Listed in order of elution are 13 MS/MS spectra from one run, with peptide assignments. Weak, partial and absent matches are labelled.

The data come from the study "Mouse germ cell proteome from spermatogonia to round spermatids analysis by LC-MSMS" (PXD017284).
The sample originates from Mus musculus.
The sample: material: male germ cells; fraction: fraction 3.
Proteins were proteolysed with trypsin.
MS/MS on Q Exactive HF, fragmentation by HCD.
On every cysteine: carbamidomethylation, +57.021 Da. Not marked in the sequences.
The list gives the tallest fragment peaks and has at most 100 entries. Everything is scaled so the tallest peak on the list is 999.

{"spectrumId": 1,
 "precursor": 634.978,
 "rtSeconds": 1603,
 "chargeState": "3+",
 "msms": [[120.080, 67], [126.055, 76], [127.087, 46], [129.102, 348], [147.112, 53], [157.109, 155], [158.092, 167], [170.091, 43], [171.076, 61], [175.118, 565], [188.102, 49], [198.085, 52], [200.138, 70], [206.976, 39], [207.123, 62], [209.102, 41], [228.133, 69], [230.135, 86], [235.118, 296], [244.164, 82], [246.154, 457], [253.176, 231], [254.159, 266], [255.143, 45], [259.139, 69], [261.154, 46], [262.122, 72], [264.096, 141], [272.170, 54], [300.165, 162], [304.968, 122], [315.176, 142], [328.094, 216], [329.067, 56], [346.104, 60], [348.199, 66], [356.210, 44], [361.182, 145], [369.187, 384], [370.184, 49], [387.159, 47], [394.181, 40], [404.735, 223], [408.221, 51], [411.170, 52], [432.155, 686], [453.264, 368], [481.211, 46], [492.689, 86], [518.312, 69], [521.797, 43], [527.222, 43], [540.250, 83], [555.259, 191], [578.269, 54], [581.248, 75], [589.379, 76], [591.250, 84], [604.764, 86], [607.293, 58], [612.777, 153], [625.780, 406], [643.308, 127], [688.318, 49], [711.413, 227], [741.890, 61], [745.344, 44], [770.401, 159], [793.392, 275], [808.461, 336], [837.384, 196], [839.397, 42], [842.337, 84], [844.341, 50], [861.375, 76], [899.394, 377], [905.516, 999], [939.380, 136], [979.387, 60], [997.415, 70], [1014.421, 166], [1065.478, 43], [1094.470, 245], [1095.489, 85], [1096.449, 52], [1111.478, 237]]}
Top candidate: QSM(+15.99)GPSGQAHPPPQTLPR selected as M+1 (fairly high)
Theoretical neutral mass: 1900.9214 Da; Cleavages seen: 8 of 17; Neutral mass: 1901.912 Da (M+1 peak)
Ions assigned: 157.109 -> y1-H2O; 158.092 -> y1-NH3; 175.118 -> y1; 188.102 -> a2; 198.085 -> b2-H2O; 254.159 -> y2-H2O; 255.143 -> y2-NH3; 272.170 -> y2; 346.104 -> b3-NH3; 356.210 -> y6^2; 394.181 -> internal-GQAH; 404.735 -> y7^2; 453.264 -> y8^2; 521.797 -> y9^2; 578.269 -> internal-PSGQAH; 711.413 -> y6; 741.890 -> y14^2; 770.401 -> y15^2; 808.461 -> y7; 842.337 -> b9-H2O; 905.516 -> y8; 997.415 -> b10; 1094.470 -> b11

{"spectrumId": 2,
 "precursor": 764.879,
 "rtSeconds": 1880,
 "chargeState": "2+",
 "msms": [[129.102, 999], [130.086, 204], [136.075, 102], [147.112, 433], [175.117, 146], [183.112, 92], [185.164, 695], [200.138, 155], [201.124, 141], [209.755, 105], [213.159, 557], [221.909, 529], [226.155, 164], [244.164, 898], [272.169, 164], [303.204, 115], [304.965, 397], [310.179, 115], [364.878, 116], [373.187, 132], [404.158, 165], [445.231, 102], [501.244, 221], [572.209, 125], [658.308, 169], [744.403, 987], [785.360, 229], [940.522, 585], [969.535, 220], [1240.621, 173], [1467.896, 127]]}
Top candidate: KCN(+0.98)GQPVPFQQPK (high)
Theoretical neutral mass: 1527.7504 Da; Cleavages seen: 6 of 12; Neutral mass: 1527.743 Da
Ions assigned: 129.102 -> y1-H2O; 130.086 -> y1-NH3; 147.112 -> y1; 226.155 -> y2-H2O; 244.164 -> y2; 373.187 -> internal-PFQ; 404.158 -> b3; 501.244 -> internal-PFQQ; 572.209 -> b5-NH3; 744.403 -> y6; 785.360 -> b7; 940.522 -> y8; 1240.621 -> y11

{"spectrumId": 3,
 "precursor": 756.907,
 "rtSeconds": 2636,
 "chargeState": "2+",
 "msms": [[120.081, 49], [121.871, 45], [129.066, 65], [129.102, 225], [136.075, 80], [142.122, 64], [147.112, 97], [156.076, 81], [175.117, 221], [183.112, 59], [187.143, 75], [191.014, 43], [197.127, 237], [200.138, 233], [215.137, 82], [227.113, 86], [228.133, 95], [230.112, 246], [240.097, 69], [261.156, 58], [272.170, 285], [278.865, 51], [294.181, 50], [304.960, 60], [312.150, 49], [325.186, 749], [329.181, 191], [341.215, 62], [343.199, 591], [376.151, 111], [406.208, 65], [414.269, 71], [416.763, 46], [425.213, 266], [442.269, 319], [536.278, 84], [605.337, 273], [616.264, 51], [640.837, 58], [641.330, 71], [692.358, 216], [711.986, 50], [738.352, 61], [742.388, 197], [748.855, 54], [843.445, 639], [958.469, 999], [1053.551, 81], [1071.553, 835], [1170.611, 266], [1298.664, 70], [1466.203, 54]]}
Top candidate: LTQVLN(+0.98)THYVAPR (high)
Theoretical neutral mass: 1511.8096 Da; Cleavages seen: 11 of 12; Neutral mass: 1511.799 Da
Ions assigned: 136.075 -> imm Y; 175.117 -> y1; 187.143 -> a2; 197.127 -> b2-H2O; 200.138 -> internal-QV-CO; 215.137 -> b2; 228.133 -> internal-QV; 230.112 -> internal-TQ; 272.170 -> y2; 325.186 -> b3-H2O; 329.181 -> internal-TQV; 341.215 -> internal-QVL; 343.199 -> b3; 414.269 -> a4; 442.269 -> b4; 536.278 -> b9^2; 605.337 -> y5; 640.837 -> y11-H2O^2; 641.330 -> y11-NH3^2; 742.388 -> y6; 843.445 -> y7; 958.469 -> y8; 1053.551 -> b9-H2O; 1071.553 -> b9; 1170.611 -> b10; 1298.664 -> y11

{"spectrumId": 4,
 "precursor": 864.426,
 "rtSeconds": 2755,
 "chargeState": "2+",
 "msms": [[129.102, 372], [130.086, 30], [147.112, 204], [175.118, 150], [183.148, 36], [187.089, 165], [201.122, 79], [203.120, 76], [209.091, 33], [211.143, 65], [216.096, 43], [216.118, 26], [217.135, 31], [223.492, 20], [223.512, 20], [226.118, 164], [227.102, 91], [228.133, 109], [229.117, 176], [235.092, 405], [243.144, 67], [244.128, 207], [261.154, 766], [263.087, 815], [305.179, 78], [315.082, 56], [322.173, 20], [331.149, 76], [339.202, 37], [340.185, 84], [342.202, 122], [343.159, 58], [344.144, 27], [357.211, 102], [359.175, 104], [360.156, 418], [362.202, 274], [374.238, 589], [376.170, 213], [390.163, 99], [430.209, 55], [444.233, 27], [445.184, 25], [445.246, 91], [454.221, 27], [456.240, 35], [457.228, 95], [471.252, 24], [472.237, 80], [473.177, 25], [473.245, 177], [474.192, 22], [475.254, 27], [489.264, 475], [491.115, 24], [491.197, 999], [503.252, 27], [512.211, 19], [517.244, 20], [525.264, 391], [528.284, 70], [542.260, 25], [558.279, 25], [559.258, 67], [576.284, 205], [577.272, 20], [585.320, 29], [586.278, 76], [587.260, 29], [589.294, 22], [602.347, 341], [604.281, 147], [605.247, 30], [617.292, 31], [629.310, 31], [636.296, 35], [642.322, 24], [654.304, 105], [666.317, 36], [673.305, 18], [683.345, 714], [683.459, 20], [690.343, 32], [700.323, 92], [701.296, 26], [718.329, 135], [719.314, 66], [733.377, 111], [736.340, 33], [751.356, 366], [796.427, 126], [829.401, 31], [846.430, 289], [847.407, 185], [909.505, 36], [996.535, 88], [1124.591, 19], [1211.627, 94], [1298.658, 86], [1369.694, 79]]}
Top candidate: MVQASSQSLLPPAQDR (medium)
Neutral mass: 1726.837 Da
Ions assigned: 175.118 -> y1; 203.120 -> a2; 359.175 -> b3; 430.209 -> b4; 517.244 -> b5; 604.281 -> b6; 666.317 -> y6-NH3; 683.345 -> y6; 796.427 -> y7; 909.505 -> y8; 996.535 -> y9; 1124.591 -> y10; 1211.627 -> y11; 1298.658 -> y12; 1369.694 -> y13

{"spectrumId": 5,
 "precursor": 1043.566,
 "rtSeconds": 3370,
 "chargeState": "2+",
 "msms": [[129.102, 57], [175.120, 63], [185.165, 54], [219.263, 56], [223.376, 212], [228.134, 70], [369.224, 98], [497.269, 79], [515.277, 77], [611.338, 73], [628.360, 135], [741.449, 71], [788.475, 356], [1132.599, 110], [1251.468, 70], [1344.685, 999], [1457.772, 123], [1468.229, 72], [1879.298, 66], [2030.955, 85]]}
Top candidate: LSSLNIIPDSGAEPPPKPPR selected as M+1 (fairly high)
Theoretical neutral mass: 2084.1266 Da; Cleavages seen: 7 of 19; Neutral mass: 2085.117 Da (M+1 peak)
Ions assigned: 175.120 -> y1; 228.134 -> internal-LN; 369.224 -> y3; 497.269 -> b5-H2O; 515.277 -> b5; 611.338 -> b6-NH3; 628.360 -> b6; 741.449 -> b7; 788.475 -> y7; 1132.599 -> y11; 1344.685 -> y13; 1457.772 -> y14

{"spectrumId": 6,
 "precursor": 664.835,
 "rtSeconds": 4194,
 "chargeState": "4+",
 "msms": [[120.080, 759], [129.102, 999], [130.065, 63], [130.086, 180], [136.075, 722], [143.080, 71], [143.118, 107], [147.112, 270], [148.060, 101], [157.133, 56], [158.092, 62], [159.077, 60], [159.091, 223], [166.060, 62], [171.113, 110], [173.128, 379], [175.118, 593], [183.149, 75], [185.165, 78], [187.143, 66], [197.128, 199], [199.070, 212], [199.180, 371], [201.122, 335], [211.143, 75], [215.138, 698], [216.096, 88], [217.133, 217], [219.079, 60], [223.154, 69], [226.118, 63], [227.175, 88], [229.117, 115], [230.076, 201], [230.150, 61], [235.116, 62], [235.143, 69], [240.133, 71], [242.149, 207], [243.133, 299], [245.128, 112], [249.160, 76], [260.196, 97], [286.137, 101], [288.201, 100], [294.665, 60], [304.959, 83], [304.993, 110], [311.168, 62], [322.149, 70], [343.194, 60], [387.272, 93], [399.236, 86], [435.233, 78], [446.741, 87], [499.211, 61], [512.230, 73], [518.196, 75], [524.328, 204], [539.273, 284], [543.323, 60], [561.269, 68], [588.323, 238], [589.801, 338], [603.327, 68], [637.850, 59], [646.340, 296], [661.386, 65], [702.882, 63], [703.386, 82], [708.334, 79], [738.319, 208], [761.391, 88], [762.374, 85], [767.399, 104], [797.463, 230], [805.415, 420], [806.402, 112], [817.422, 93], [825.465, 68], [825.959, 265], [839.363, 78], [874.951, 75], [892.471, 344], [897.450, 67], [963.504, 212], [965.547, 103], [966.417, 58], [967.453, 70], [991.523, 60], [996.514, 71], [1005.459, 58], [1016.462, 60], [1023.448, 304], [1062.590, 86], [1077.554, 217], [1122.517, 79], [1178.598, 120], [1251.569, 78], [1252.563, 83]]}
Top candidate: SPHIDMGLDGVEIITNASGSHHVLR selected as M+1 (high)
Theoretical neutral mass: 2654.3235 Da; Cleavages seen: 17 of 24; Neutral mass: 2655.311 Da (M+1 peak)
Ions assigned: 158.092 -> y1-NH3; 175.118 -> y1; 216.096 -> internal-ASG; 286.137 -> internal-GLD; 288.201 -> y2; 322.149 -> b3; 387.272 -> y3; 435.233 -> b4; 446.741 -> y8^2; 512.230 -> b10^2; 524.328 -> y4; 539.273 -> y10^2; 589.801 -> y11^2; 646.340 -> y12^2; 661.386 -> y5; 702.882 -> y13^2; 703.386 -> y13^2 iso1; 738.319 -> b7; 767.399 -> y14^2; 892.471 -> y8; 963.504 -> y9; 966.417 -> b9; 1023.448 -> b10; 1077.554 -> y10; 1122.517 -> b11; 1178.598 -> y11; 1251.569 -> b12; 1252.563 -> b12 iso1

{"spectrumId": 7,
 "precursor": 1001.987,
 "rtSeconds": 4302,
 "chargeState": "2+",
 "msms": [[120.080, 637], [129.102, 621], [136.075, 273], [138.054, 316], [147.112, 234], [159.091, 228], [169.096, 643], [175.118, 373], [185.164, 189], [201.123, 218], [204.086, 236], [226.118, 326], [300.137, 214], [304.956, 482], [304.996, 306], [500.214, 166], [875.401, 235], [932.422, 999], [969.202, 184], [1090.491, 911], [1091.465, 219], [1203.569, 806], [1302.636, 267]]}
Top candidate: VTPAMAEVLSAGPESVAGCR selected as M+1 (fairly high)
Theoretical neutral mass: 2000.9659 Da; Cleavages seen: 7 of 19; Neutral mass: 2001.959 Da (M+1 peak)
Ions assigned: 169.096 -> internal-PA; 175.118 -> y1; 201.123 -> b2; 226.118 -> internal-AGP; 300.137 -> internal-PAM; 500.214 -> internal-PAMAE; 875.401 -> y8; 932.422 -> y9; 1090.491 -> y11; 1203.569 -> y12; 1302.636 -> y13

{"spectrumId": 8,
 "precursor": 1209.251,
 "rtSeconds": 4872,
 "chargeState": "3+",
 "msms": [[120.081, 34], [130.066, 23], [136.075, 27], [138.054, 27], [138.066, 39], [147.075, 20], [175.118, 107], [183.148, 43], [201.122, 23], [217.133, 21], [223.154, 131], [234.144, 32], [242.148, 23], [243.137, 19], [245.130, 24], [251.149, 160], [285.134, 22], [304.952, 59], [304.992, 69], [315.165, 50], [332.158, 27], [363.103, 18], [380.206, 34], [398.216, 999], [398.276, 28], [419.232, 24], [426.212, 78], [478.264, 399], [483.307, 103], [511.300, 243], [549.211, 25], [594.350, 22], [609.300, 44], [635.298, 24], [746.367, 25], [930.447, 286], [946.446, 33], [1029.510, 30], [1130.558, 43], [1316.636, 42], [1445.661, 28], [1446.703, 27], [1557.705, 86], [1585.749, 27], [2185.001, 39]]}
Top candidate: IFHLPLQEDTYVEVDLEHEWTVPSHMPFSK selected as M+2 (fairly high)
Theoretical neutral mass: 3622.7443 Da; Cleavages seen: 11 of 29; Neutral mass: 3624.731 Da (M+2 peak)
Ions assigned: 120.081 -> imm F; 136.075 -> imm Y; 201.122 -> internal-TV; 223.154 -> internal-HL-CO; 234.144 -> y2; 242.148 -> internal-LQ; 251.149 -> internal-HL; 285.134 -> internal-FH; 332.158 -> internal-PFS; 380.206 -> b3-H2O; 398.216 -> b3; 478.264 -> y4; 483.307 -> a4; 511.300 -> b4; 609.300 -> y5; 746.367 -> y6; 930.447 -> y8; 1029.510 -> y9; 1130.558 -> y10; 1316.636 -> y11; 1445.661 -> y12

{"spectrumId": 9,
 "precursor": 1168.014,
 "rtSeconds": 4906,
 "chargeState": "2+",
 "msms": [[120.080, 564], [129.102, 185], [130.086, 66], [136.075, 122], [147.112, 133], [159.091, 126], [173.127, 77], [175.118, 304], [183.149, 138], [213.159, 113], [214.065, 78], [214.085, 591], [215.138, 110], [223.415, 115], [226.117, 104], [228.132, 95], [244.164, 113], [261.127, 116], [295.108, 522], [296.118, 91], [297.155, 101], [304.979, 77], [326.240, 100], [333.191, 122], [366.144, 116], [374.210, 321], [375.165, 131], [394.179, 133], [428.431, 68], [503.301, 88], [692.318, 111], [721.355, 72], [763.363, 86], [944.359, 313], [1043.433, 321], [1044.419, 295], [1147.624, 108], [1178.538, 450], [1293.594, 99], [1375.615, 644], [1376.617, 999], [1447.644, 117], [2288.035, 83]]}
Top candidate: FM(+15.99)VQSMFAPPDTSDMEAVWK selected as M+2 (fairly high)
Theoretical neutral mass: 2332.0214 Da; Cleavages seen: 6 of 19; Neutral mass: 2334.013 Da (M+2 peak)
Ions assigned: 120.080 -> imm F; 129.102 -> y1-H2O; 130.086 -> y1-NH3; 147.112 -> y1; 159.091 -> imm W; 295.108 -> b2; 333.191 -> y2; 366.144 -> internal-SMF; 394.179 -> b3; 503.301 -> y4; 1375.615 -> y12; 1376.617 -> y12 iso1

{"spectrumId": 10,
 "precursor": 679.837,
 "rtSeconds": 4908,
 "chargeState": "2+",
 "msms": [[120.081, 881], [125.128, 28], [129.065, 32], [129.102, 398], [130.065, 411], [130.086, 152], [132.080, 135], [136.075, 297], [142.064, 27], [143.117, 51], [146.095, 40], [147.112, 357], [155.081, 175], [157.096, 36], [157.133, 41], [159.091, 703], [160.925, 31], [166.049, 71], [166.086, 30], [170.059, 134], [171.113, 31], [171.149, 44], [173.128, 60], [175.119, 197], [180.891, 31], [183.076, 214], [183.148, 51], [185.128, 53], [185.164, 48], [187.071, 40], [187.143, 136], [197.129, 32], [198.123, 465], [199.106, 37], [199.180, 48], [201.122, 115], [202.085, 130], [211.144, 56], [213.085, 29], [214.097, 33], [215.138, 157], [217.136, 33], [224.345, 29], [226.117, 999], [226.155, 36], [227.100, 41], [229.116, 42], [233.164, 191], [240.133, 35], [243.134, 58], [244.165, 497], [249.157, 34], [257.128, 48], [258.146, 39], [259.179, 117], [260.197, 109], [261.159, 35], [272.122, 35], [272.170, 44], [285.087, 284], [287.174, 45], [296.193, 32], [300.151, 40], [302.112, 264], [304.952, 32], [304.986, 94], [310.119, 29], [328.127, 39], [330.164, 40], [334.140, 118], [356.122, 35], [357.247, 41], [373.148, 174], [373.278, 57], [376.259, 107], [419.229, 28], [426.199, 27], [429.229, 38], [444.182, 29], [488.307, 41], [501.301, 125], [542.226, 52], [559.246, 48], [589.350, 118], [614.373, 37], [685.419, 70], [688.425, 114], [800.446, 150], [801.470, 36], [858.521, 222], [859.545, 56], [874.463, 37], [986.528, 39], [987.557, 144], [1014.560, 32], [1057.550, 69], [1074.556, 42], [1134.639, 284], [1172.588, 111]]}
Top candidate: WDAWN(+0.98)ALGSLPK (high)
Theoretical neutral mass: 1357.6667 Da; Cleavages seen: 9 of 11; Neutral mass: 1357.659 Da
Ions assigned: 129.102 -> y1-H2O; 130.086 -> y1-NH3; 147.112 -> y1; 159.091 -> imm W; 226.155 -> y2-H2O; 244.165 -> y2; 302.112 -> b2; 357.247 -> y3; 373.148 -> b3; 444.182 -> internal-AWN(+0.98)A; 501.301 -> y5; 685.419 -> y7; 800.446 -> y8; 986.528 -> y9; 1057.550 -> y10; 1172.588 -> y11

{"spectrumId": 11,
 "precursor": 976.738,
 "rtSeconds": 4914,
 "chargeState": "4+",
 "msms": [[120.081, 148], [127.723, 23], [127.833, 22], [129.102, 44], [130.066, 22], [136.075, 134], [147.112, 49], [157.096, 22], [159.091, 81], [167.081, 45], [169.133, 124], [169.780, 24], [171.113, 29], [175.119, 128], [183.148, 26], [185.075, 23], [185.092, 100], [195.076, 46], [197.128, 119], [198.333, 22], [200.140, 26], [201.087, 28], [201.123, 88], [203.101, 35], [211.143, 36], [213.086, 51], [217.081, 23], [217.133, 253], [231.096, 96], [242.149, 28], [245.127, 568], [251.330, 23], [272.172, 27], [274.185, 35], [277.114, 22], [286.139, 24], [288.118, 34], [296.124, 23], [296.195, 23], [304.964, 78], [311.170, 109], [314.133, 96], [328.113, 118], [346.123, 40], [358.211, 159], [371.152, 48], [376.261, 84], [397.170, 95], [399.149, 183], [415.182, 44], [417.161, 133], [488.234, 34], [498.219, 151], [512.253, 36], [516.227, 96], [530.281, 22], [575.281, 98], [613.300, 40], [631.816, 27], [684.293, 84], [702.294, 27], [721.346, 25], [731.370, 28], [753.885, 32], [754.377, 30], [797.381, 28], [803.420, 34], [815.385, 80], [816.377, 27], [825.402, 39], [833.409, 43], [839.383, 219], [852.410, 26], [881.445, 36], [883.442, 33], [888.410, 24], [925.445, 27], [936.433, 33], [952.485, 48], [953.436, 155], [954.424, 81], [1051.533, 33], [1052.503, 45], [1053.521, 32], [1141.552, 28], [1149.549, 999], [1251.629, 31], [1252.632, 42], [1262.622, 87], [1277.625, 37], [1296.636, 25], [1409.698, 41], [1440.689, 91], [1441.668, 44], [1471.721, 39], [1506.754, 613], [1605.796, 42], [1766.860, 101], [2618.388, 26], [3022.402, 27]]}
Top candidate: ETDAVWLATQNHSTLVTETTVVPFLPVNPEYSSTR selected as M+1 (fairly high)
Theoretical neutral mass: 3901.9374 Da; Cleavages seen: 16 of 34; Neutral mass: 3902.923 Da (M+1 peak)
Ions assigned: 120.081 -> imm F; 136.075 -> imm Y; 159.091 -> imm W; 169.133 -> internal-VP-CO; 171.113 -> internal-AV; 175.119 -> y1; 183.148 -> internal-LP-CO; 197.128 -> internal-VP; 201.123 -> internal-VT; 203.101 -> a2; 211.143 -> internal-LP; 213.086 -> b2-H2O; 217.081 -> internal-TD; 217.133 -> internal-PF-CO; 231.096 -> b2; 245.127 -> internal-PF; 286.139 -> internal-DAV; 288.118 -> internal-TDA; 296.195 -> internal-VVP; 311.170 -> internal-PVN; 328.113 -> b3-H2O; 346.123 -> b3; 358.211 -> internal-PFL; 399.149 -> b4-H2O; 417.161 -> b4; 488.234 -> a5; 498.219 -> b5-H2O; 516.227 -> b5; 575.281 -> y10^2; 613.300 -> y5; 631.816 -> y11^2; 684.293 -> b6-H2O; 753.885 -> y13^2; 797.381 -> b7-H2O; 803.420 -> y14^2; 815.385 -> b7; 825.402 -> b15-H2O^2; 839.383 -> y7; 925.445 -> b17-H2O^2; 953.436 -> y8; 1052.503 -> y9; 1149.549 -> y10; 1262.622 -> y11; 1409.698 -> y12; 1506.754 -> y13; 1605.796 -> y14; 1766.860 -> b16

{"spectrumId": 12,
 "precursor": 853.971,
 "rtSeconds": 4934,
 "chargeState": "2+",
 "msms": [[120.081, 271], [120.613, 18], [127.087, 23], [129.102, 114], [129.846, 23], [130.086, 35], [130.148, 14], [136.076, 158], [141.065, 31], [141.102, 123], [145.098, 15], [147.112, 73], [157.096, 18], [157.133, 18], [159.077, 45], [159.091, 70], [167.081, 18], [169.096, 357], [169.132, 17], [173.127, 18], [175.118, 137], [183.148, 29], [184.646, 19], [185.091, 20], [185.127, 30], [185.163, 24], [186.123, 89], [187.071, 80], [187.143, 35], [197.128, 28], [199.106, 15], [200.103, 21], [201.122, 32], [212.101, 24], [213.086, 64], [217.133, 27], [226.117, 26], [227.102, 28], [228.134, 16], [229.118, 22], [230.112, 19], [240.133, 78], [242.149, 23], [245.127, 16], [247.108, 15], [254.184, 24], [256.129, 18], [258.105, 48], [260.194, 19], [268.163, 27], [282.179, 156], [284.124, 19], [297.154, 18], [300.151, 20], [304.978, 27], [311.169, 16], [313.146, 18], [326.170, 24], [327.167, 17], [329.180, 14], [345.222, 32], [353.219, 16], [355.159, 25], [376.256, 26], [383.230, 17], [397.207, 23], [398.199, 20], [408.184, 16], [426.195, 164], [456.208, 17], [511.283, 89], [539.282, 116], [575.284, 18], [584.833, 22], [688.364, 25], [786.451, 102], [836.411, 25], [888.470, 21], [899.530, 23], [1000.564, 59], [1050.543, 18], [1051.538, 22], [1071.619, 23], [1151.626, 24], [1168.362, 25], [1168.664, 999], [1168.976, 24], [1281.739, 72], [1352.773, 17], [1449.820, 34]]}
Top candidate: N(+0.98)AAPALPATLGALEQLR (high)
Theoretical neutral mass: 1705.9363 Da; Cleavages seen: 10 of 16; Neutral mass: 1705.927 Da
Ions assigned: 141.102 -> internal-AP-CO; 157.133 -> internal-AL-CO; 159.077 -> a2; 169.096 -> internal-AP; 175.118 -> y1; 185.127 -> internal-AL; 187.071 -> b2; 230.112 -> a3; 240.133 -> internal-AAP; 242.149 -> internal-QL; 258.105 -> b3; 282.179 -> internal-PAL; 311.169 -> internal-AAPA; 327.167 -> a4; 353.219 -> internal-APAL; 355.159 -> b4; 383.230 -> internal-LPAT; 398.199 -> a5; 408.184 -> b5-H2O; 426.195 -> b5; 511.283 -> a6; 539.282 -> b6; 584.833 -> y11^2; 786.451 -> y7; 899.530 -> y8; 1000.564 -> y9; 1071.619 -> y10; 1151.626 -> y11-NH3; 1168.664 -> y11; 1281.739 -> y12; 1352.773 -> y13; 1449.820 -> y14

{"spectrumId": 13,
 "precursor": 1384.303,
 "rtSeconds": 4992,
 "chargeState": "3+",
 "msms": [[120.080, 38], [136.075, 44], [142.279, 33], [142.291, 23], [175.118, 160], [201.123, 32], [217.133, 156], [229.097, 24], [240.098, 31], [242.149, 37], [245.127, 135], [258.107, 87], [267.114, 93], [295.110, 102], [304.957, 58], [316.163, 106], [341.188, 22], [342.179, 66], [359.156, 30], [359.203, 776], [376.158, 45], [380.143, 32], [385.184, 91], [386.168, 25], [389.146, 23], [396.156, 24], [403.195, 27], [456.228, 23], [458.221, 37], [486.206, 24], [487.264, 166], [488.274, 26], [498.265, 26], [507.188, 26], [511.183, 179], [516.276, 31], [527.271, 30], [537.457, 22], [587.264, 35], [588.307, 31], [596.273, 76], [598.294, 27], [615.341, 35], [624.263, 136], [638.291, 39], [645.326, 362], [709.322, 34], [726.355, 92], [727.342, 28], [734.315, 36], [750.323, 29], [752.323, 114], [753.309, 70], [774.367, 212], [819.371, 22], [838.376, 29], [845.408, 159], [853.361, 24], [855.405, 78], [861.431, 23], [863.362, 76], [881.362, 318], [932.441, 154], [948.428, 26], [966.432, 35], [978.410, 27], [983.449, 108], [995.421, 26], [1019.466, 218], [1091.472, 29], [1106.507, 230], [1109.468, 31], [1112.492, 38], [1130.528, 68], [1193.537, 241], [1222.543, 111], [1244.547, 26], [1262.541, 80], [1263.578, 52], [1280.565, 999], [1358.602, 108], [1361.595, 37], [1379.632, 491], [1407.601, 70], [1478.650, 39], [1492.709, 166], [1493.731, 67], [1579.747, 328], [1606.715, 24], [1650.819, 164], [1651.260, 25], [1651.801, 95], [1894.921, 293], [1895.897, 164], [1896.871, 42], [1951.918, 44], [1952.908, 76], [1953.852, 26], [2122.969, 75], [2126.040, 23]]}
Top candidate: MYTDIQEPMLNAAQEQFGGNP(+15.99)FASLVSSSSSAEGTQPSR selected as M+2 (fairly high)
Theoretical neutral mass: 4147.8739 Da; Cleavages seen: 27 of 38; Neutral mass: 4149.887 Da (M+2 peak)
Ions assigned: 120.080 -> imm F; 136.075 -> imm Y; 175.118 -> y1; 201.123 -> internal-SL; 240.098 -> internal-QE-H2O; 242.149 -> internal-IQ; 245.127 -> y2-NH3; 258.107 -> internal-QE; 267.114 -> a2; 295.110 -> b2; 341.188 -> y3-H2O; 342.179 -> y3-NH3; 359.156 -> internal-AEGT; 359.203 -> y3; 376.158 -> internal-FGGN; 380.143 -> internal-YTD; 386.168 -> internal-QEQ; 396.156 -> b3; 456.228 -> internal-PMLN; 458.221 -> internal-TDIQ; 487.264 -> y4; 511.183 -> b4; 588.307 -> y5; 596.273 -> a5; 598.294 -> internal-PMLNAA; 624.263 -> b5; 645.326 -> y6; 734.315 -> b6-H2O; 752.323 -> b6; 774.367 -> y7; 845.408 -> y8; 863.362 -> b7-H2O; 881.362 -> b7; 932.441 -> y9; 978.410 -> b8; 1019.466 -> y10; 1106.507 -> y11; 1109.468 -> b9; 1193.537 -> y12; 1222.543 -> b10; 1262.541 -> y13-H2O; 1263.578 -> y25-NH3^2; 1280.565 -> y13; 1379.632 -> y14; 1407.601 -> b12; 1478.650 -> b13; 1492.709 -> y15; 1579.747 -> y16; 1606.715 -> b14